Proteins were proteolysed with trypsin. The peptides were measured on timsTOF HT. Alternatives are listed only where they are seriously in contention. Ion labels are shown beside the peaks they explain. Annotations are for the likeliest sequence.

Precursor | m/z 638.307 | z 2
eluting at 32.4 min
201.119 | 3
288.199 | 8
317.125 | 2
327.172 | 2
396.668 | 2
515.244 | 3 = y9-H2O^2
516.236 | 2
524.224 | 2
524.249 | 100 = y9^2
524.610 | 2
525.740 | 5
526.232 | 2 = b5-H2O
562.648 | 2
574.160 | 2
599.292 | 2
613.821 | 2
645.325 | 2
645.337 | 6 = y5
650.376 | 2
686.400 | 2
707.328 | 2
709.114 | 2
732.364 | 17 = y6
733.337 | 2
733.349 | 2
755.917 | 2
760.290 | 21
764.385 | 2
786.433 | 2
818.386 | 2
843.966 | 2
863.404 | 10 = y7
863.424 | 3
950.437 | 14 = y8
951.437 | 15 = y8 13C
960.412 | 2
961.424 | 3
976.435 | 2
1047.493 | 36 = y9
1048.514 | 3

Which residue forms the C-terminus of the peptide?
Arginine (R).

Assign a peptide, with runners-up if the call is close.
1. DIPSMSNQDIR (confidence 99%)

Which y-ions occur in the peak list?
y5, y6, y7, y8 and y9.

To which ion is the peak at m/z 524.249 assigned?
m/z 524.249 is y9^2: the last 9 residues (PSMSNQDIR), charge 2+.

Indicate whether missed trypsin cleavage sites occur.
No missed cleavages.